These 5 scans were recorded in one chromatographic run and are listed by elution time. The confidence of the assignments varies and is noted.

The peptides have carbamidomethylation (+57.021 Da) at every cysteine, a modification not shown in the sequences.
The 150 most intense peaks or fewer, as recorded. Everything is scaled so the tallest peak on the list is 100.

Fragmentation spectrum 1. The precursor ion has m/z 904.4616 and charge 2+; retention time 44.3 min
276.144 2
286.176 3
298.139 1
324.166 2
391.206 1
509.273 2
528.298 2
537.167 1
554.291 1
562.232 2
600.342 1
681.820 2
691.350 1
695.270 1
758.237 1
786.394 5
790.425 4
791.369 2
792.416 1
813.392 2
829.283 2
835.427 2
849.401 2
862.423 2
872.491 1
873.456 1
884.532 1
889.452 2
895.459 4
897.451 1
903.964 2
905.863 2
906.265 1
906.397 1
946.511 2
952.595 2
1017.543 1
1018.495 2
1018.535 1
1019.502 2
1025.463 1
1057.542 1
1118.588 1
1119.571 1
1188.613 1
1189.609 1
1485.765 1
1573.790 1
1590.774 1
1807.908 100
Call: HVSPAGAAVGVALSEDEAK
ID confidence: very likely
Lower-ranked matches: none
Residues the ladder does not order: H1-V2, P4-A7, G10-V11, L13-E17, A18-K19
Fragment ions: 324.17 [b3]; 509.27 [b12 2+]; 600.34 [b14-H2O 2+]; 691.35 [b8]; 786.39 [y17 2+]; 790.43 [b9]; 791.37 [y7]; 862.42 [y8]; 895.46 [precursor-H2O 2+]; 946.51 [b11]; 1017.54 [b12]; 1018.50 [y10]; 1019.50 [y10 13C]; 1188.61 [y12]; 1189.61 [y12 13C]; 1590.77 [b17]; 1807.91 [precursor]

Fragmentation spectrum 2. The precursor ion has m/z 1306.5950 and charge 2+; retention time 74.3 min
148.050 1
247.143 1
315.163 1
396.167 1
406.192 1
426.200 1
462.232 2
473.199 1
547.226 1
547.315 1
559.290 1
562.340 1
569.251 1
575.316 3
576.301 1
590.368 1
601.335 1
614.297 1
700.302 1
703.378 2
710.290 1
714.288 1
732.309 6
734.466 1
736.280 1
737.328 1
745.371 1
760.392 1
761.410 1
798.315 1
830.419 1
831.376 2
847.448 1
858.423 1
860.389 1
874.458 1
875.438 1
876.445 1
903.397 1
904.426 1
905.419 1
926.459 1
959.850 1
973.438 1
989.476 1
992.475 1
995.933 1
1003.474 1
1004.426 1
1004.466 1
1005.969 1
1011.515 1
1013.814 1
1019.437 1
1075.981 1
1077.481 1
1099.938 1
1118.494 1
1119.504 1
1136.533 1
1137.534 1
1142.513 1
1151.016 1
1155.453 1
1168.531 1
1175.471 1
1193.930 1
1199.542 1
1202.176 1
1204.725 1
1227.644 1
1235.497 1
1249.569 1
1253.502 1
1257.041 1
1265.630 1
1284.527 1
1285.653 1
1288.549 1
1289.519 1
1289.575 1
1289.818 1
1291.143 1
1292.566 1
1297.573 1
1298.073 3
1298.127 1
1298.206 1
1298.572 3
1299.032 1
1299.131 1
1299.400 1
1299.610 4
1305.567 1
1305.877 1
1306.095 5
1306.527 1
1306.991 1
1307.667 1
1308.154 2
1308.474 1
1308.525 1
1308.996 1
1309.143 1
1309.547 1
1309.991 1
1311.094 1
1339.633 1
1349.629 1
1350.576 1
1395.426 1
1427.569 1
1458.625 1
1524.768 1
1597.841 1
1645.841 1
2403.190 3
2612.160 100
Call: NTVFLQGKNFETEDSAVYYCAR
ID confidence: very likely
Lower-ranked matches: none
Residues the ladder does not order: T2-V3, K8-A16, C20-R22
Fragment ions: 315.16 [b3]; 406.19 [y3]; 462.23 [b4]; 569.25 [y4]; 575.32 [b5]; 703.38 [b6]; 732.31 [y5]; 760.39 [b7]; 831.38 [y6]; 1019.44 [y17 2+]; 1075.98 [y18 2+]; 1249.57 [y21 2+]; 1297.57 [precursor-H2O 2+]; 1298.07 [precursor-NH3 2+]; 1298.57 [precursor-NH3 2+ 13C]

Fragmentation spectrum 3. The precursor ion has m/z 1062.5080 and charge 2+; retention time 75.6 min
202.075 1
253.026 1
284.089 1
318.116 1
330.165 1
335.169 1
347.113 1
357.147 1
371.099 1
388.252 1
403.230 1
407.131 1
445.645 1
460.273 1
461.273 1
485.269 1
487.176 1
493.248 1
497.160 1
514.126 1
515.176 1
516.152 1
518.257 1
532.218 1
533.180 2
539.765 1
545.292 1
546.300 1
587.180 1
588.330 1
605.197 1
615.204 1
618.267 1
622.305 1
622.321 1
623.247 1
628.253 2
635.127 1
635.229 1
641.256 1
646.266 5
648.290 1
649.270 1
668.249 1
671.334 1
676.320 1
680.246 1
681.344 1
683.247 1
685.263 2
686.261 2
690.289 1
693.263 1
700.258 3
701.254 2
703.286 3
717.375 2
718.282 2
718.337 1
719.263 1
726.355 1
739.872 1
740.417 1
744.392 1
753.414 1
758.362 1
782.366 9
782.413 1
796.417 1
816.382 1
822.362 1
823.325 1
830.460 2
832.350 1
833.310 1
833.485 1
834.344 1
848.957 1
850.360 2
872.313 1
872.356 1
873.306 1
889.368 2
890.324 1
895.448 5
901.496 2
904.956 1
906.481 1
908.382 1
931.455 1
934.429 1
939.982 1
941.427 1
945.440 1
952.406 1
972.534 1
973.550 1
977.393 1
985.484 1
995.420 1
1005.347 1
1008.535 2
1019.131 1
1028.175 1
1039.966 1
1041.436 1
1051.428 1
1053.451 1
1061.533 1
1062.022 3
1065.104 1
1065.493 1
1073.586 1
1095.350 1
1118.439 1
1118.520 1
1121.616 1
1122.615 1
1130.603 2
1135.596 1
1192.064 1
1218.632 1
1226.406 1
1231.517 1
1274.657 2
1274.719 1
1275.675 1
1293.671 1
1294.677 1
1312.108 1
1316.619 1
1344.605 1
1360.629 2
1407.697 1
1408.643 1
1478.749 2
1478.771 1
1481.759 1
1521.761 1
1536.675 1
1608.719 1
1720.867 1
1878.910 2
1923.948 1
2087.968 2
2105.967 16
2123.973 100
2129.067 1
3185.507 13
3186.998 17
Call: SDNSEIGFGSGTAALEQAIEK
ID confidence: very likely
Lower-ranked matches: none
Residues the ladder does not order: S1-S4, G9-S10, A18-K21
Fragment ions: 460.27 [y4]; 515.18 [b5-H2O]; 516.15 [b5-NH3]; 533.18 [b5]; 588.33 [y5]; 618.27 [a6]; 628.25 [b6-H2O]; 646.27 [b6]; 703.29 [b7]; 717.38 [y6]; 739.87 [y15 2+]; 796.42 [y16 2+]; 822.36 [a8]; 830.46 [y7]; 832.35 [b8-H2O]; 850.36 [b8]; 889.37 [b9-H2O]; 895.45 [y18-H2O 2+]; 901.50 [y8]; 972.53 [y9]; 1051.43 [b11]; 1073.59 [y10]; 1130.60 [y11]; 1274.66 [y13]; 1478.75 [y15]; 1536.68 [b16]; 1720.87 [y17]

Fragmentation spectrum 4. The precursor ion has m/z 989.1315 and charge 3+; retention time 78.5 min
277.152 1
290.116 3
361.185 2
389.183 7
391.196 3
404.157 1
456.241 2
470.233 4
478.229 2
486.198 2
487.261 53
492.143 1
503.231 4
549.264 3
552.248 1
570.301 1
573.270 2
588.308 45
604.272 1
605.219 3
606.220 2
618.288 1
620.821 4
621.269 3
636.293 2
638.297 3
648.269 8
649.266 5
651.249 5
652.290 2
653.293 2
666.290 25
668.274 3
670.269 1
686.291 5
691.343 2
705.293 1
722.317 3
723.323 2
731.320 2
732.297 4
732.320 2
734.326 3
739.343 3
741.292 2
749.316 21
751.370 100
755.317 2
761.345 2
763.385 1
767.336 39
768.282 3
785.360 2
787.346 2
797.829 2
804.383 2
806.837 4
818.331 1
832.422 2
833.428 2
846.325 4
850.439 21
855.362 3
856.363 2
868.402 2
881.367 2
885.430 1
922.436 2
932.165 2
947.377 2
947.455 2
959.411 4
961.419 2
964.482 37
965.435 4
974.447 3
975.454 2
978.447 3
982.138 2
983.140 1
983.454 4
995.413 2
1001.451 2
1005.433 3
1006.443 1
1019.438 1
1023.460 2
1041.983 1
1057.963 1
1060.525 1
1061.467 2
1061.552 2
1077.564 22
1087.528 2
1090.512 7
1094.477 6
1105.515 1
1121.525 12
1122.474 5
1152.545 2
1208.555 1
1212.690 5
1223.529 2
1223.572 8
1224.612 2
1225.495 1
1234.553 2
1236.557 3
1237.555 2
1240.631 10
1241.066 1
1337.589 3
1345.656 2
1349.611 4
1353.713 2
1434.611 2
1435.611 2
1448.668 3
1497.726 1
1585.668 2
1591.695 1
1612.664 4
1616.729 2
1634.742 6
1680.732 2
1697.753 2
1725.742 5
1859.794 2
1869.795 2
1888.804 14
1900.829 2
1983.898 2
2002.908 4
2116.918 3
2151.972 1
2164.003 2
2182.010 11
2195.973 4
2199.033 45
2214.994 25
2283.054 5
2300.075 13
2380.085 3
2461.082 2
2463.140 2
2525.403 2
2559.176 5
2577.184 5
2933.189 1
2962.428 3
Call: SMAVNYTPTGVSEDCLYLNVYTPSQR
ID confidence: near certain
Lower-ranked matches: none
Residues the ladder does not order: S1-A3, P8-T9, G10-V11, D14-C15, P23-R26
Fragment ions: 277.15 [int. LY]; 290.12 [b3]; 389.18 [b4]; 391.20 [int. YLN]; 470.23 [y4-NH3]; 478.23 [int. VNYT]; 486.20 [b5-NH3]; 487.26 [y4]; 503.23 [b5]; 570.30 [y5-H2O]; 588.31 [y5]; 620.82 [y10 2+]; 638.30 [a6]; 666.29 [b6]; 739.34 [a7]; 751.37 [y6]; 767.34 [b7]; 832.42 [y7-H2O]; 833.43 [y7-H2O 13C]; 850.44 [y7]; 947.46 [y8-NH3]; 964.48 [y8]; 965.44 [b9]; 983.45 [precursor-NH3 3+]; 1005.43 [b10-NH3]; 1006.44 [b10-NH3 13C]; 1077.56 [y9]; 1121.53 [b11]; 1208.56 [b12]; 1223.57 [y21-NH3 2+]; 1240.63 [y10]; 1337.59 [b13]; 1353.71 [y11]; 1434.61 [b14-H2O]; 1435.61 [b14-H2O 13C]; 1612.66 [b15]; 1697.75 [a16]; 1725.74 [b16]; 1888.80 [b17]; 2182.01 [y19-NH3]; 2199.03 [y19]; 2214.99 [b20]; 2283.05 [y20-NH3]; 2300.08 [y20]; 2461.08 [b22-H2O]; 2463.14 [y21]; 2577.18 [y22]

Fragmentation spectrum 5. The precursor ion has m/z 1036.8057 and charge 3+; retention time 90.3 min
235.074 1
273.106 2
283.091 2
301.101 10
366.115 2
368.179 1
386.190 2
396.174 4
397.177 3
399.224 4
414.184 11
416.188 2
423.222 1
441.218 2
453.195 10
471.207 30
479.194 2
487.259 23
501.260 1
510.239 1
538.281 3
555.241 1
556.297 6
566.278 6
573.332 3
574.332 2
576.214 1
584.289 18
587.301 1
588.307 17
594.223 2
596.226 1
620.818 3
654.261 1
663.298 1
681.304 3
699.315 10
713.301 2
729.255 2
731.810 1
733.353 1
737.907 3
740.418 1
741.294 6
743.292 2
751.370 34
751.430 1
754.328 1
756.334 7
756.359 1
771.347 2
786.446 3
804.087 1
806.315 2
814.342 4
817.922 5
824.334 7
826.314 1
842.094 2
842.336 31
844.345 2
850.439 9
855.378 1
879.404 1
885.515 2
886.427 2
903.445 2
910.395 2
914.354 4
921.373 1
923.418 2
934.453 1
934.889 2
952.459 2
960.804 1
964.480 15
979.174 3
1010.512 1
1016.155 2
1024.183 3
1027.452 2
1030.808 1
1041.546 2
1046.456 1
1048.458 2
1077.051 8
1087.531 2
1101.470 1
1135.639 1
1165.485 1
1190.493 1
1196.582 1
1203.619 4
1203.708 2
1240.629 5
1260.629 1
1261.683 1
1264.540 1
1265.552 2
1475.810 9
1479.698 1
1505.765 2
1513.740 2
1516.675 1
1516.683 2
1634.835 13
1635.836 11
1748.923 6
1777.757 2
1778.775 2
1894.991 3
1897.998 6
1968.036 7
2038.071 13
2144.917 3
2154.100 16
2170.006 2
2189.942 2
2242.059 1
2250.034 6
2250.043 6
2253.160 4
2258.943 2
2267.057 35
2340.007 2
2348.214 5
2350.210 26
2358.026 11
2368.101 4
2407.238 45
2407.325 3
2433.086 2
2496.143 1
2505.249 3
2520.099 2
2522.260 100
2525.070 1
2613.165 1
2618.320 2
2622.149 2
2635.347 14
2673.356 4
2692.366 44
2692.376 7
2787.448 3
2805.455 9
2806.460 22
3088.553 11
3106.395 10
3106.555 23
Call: SMM(ox)LDFTPPEVSEDCLYLNVYTPSQR
ID confidence: likely
Lower-ranked matches: SM(ox)MLDFTPPEVSEDCLYLNVYTPSQR, long shot
Positional isomers that this scan does not fully resolve.
Fragment ions for the first candidate: 366.12 [b3]; 423.22 [int. PPEV]; 479.19 [b4]; 487.26 [y4]; 576.21 [b5-H2O]; 588.31 [y5]; 594.22 [b5]; 620.82 [y10 2+]; 713.30 [a6]; 733.35 [y6-H2O]; 741.29 [b6]; 751.37 [y6]; 814.34 [a7]; 824.33 [b7-H2O]; 842.34 [b7]; 850.44 [y7]; 879.40 [y14 2+]; 921.37 [b8-H2O]; 964.48 [y8]; 1165.49 [b10]; 1240.63 [y10]; 1513.74 [y12]; 2144.92 [b18]; 2170.01 [y18]; 2250.03 [y19-NH3]; 2258.94 [b19]; 2267.06 [y19]; 2340.01 [b20-H2O]; 2358.03 [b20]; 2368.10 [y20]; 2613.17 [y22-NH3]; 2622.15 [b22]

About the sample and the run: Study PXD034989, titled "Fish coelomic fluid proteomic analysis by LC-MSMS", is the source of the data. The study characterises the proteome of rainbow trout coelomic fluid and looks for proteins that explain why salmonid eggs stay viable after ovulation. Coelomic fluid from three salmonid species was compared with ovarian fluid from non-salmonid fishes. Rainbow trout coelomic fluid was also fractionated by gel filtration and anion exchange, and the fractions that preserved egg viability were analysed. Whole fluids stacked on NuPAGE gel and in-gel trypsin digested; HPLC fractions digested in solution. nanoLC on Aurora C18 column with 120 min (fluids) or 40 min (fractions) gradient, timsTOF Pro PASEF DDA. The proteins had been digested by trypsin. The mass spectrometer was timsTOF Pro.